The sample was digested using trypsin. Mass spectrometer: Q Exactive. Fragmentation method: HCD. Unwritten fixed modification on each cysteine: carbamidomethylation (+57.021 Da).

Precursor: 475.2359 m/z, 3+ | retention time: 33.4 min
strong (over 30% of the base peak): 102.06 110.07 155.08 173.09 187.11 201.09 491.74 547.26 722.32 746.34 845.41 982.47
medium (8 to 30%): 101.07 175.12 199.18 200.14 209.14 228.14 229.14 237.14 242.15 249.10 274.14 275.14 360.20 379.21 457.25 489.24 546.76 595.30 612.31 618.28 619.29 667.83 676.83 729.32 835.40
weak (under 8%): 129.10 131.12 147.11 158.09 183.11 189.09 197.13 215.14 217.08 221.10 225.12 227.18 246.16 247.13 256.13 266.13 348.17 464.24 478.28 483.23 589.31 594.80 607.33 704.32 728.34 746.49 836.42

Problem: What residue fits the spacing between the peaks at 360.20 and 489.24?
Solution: That is a gap of 129.04, so it matches glutamate (E) (residue mass 129.04).

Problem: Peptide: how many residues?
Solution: It has 12 residues.

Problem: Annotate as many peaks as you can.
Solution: y1 175.12, y2 246.16, y3 360.20, y4 489.24, y5 618.28, y6 746.34, y7 845.41, y8 982.47, y8++ 491.74, y10++ 612.31, y11++ 676.83, b2 201.09, y1-NH3 158.09, y6-H2O 728.34, y6-NH3 729.32, y8-NH3++ 483.23, y9-H2O++ 546.76, y9-NH3++ 547.26, y11-H2O++ 667.83, a2 173.09, int(VQ-CO) 200.14, int(HV-CO) 209.14, int(VQ) 228.14, int(HV) 237.14, int(LQ) 242.15, int(QH) 266.13, int(LQH) 379.21, immonium Q 101.07, immonium E 102.06, immonium H 110.07

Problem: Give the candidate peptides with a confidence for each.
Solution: AELQHVQEENAR
Probability: 99%
Close rivals: -

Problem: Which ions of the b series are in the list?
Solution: b2.

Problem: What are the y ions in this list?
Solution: y1, y2, y3, y4, y5, y6, y7, y8, y10 and y11.